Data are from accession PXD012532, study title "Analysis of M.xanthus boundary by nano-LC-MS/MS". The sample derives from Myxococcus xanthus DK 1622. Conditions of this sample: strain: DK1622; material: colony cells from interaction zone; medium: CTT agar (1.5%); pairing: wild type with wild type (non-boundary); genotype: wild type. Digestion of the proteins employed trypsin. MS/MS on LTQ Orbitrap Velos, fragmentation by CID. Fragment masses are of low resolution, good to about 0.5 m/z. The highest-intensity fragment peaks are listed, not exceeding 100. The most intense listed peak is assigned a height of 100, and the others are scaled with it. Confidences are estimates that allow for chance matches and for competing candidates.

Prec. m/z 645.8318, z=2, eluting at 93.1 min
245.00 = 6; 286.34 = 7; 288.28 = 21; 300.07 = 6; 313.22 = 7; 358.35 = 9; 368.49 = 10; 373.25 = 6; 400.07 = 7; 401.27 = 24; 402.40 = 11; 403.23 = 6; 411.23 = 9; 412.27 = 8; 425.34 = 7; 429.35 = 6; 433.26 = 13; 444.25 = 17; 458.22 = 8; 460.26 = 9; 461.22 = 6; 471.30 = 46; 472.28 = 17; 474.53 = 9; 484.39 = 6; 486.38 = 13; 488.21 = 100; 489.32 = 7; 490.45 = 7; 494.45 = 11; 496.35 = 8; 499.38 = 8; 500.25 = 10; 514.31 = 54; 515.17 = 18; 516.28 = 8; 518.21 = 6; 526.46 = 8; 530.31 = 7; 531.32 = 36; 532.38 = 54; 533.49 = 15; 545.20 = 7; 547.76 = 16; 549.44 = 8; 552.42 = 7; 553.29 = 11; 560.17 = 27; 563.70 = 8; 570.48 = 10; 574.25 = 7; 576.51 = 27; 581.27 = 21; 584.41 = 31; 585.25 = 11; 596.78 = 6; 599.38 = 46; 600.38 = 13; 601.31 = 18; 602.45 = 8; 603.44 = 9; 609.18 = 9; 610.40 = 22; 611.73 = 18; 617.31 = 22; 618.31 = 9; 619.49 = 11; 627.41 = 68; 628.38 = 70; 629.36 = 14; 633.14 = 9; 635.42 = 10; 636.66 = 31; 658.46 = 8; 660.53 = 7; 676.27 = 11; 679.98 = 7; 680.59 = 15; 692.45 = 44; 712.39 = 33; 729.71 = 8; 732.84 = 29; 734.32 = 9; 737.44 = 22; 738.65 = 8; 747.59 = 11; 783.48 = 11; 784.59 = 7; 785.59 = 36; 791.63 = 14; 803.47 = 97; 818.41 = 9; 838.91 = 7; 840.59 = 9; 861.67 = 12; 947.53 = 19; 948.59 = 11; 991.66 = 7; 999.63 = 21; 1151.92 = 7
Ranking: {"EGISLVGFPVSAD": 0.99}
Mods: none | Elemental formula: C58H91N13O20 | Explained intensity: 26% | Cleavages seen: 6 of 12 | Protein's organism: Myxococcus xanthus | Neutral mass: 1289.649 Da
Peak annotations: 488.21 [y5], 635.42 [y6], 692.45 [y7], 991.66 [y10], 300.07 [b3], 500.25 [b5], 599.38 [b6], 803.47 [b8], 999.63 [b10], 373.25 [y4-H2O], 617.31 [y6-H2O], 581.27 [b6-H2O], 636.66 [p-H2O^2], 489.32 [y5 M+1], 600.38 [b6 M+1], 618.31 [y6-H2O M+1]